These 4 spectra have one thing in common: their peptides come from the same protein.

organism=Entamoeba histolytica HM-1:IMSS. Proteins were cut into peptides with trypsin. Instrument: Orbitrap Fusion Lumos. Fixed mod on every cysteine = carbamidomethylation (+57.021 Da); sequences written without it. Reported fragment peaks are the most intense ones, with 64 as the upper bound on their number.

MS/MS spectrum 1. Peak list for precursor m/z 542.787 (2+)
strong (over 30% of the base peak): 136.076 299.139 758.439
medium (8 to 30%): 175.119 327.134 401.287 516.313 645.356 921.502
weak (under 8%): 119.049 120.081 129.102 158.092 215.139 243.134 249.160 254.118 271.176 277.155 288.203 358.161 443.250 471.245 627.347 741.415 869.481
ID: YYLEDILR (near certain, 99%)
Fragment matches:
136.076  Y immonium
158.092  y1-17
175.119  y1
215.139  internal-LE-28
243.134  internal-LE
249.160  internal-YL-28
271.176  y2-17
277.155  internal-YL
288.203  y2
299.139  a2
327.134  b2
358.161  internal-LED
401.287  y3
471.245  internal-LEDI
516.313  y4
627.347  y5-18
645.356  y5
741.415  y6-17
758.439  y6
921.502  y7

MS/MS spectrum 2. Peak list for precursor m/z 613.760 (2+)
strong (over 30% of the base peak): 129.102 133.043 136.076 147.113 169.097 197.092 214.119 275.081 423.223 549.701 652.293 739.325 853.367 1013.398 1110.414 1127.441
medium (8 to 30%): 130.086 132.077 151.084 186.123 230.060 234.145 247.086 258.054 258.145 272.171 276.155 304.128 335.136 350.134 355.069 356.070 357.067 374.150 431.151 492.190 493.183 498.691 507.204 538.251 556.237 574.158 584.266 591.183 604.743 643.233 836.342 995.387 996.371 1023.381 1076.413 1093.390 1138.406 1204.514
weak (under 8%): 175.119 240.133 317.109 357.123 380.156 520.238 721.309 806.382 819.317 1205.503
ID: VNCNSNDFEK (near certain, 99%)
Fragment matches:
129.102  y1-18
130.086  y1-17
133.043  C(cam) immonium
147.113  y1
186.123  a2
197.092  b2-17
214.119  b2
247.086  internal-NC-28
258.145  y2-18
275.081  internal-NC
276.155  y2
317.109  internal-SND
357.123  b3-17
374.150  b3
423.223  y3
431.151  internal-NSND
498.691  y8-17^2
507.204  y8^2
520.238  y4-18
538.251  y4
652.293  y5
721.309  y6-18
739.325  y6
836.342  y7-17
853.367  y7
995.387  y8-18
996.371  y8-17
1013.398  y8
1110.414  y9-17
1127.441  y9

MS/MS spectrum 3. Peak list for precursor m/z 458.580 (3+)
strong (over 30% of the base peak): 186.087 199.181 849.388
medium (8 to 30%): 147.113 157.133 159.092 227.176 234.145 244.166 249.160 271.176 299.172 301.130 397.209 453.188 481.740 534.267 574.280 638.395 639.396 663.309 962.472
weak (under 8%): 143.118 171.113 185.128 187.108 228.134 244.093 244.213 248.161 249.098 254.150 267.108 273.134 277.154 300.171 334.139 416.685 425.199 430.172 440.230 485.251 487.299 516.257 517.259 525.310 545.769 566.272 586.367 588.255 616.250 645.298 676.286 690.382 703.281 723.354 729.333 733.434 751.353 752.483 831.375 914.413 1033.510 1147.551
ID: LIGGALWEHYSK (near certain, 99%)
Fragment matches:
143.118  internal-IG-28
147.113  y1
157.133  internal-AL-28
159.092  W immonium
171.113  internal-IG
185.128  internal-AL
186.087  internal-GGA
199.181  a2
227.176  b2
228.134  internal-IGG
234.145  y2
249.098  internal-EH-18
267.108  internal-EH
273.134  internal-HY-28
299.172  internal-IGGA
300.171  internal-LW
301.130  internal-HY
397.209  y3
416.685  y6-17^2
425.199  y6^2
430.172  internal-EHY
453.188  internal-WEH
481.740  y7^2
516.257  y4-18
517.259  y8^2
534.267  y4
545.769  y9^2
566.272  internal-LWEH
574.280  y10^2
616.250  internal-WEHY
645.298  y5-18
663.309  y5
831.375  y6-18
849.388  y6
962.472  y7
1033.510  y8
1147.551  y10

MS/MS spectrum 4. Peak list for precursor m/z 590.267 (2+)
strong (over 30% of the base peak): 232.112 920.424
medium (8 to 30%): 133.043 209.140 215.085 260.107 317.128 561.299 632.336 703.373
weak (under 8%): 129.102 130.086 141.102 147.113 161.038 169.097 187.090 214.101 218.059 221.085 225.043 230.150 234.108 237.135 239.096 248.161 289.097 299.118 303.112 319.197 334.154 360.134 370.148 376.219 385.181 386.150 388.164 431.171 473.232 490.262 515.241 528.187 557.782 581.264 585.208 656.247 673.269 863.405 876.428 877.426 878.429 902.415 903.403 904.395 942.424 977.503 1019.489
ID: CVGCAAANGATK (near certain, 99%)
Fragment matches:
129.102  y1-18
130.086  y1-17
133.043  a1
147.113  y1
218.059  internal-GC
230.150  y2-18
232.112  a2
248.161  y2
260.107  b2
289.097  internal-GCA
299.118  b3-18
303.112  internal-CAA
317.128  b3
319.197  y3
360.134  internal-GCAA
376.219  y4
388.164  internal-VGCA
473.232  y5-17
490.262  y5
561.299  y6
581.264  precursor-18^2
632.336  y7
703.373  y8
863.405  y9
902.415  y10-18
903.403  y10-17
920.424  y10
1019.489  y11

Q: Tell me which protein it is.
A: Nitrogen fixation protein NifU (EHI_049620, A0A8U0WQ51).

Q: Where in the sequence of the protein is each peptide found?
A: LIGGALWEHYSK (6-17), YYLEDILR (210-217), VNCNSNDFEK (230-239), CVGCAAANGATK (291-302).

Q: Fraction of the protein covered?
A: Residues covered: 42; residues in the protein: 348; coverage: 12%.